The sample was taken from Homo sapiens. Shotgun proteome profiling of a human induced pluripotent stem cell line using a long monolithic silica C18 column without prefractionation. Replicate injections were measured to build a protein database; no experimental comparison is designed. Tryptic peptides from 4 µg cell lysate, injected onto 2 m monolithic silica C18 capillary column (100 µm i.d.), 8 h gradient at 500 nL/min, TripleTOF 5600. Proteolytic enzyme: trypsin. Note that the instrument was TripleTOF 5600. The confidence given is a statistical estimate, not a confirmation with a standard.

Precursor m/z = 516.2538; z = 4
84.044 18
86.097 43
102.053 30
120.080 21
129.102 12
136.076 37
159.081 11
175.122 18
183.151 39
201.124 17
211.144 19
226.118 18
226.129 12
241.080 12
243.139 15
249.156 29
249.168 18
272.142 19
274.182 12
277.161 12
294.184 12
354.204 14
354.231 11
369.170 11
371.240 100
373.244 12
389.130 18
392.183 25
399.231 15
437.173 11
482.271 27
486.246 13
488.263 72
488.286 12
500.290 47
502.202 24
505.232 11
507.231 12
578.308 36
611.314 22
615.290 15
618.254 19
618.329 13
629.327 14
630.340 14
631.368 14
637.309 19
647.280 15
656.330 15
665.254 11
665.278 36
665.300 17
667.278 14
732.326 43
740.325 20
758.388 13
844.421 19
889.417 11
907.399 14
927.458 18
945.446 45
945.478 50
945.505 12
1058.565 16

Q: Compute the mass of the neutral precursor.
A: Applying (m/z − 1.00728) × 4 yields 2060.986 Da.

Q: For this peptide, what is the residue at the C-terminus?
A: Arginine, symbol R.

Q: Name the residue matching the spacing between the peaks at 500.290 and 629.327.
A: That is a gap of 129.037, so it matches glutamate (E) (residue mass 129.043).

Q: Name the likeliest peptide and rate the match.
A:
1. YIDSADLEPITSQEEPVR (0.99)

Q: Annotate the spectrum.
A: y2+ = 274.182; y3+ = 371.240; y4+ = 500.290; y5+ = 629.327; y7+ = 844.421; y8+ = 945.478; y9+ = 1058.565; y10++ = 578.308; b3+ = 392.183; b6+ = 665.278; b8+ = 907.399; y4-H2O+ = 482.271; y5-H2O+ = 611.314; y8-H2O+ = 927.458; b6-H2O+ = 647.280; a2+ = 249.156; internal-PI-CO = 183.151; internal-PI = 211.144; internal-DSAD = 389.130; internal-PITSQE = 656.330; imm(E-H2O) = 84.044; imm(L/I) = 86.097; imm(Y) = 136.076

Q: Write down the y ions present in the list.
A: y2, y3, y4, y5, y7, y8, y9 and y10.

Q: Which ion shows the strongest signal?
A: m/z 371.240 corresponds to y3+, i.e. the last 3 residues (PVR), charge 1+.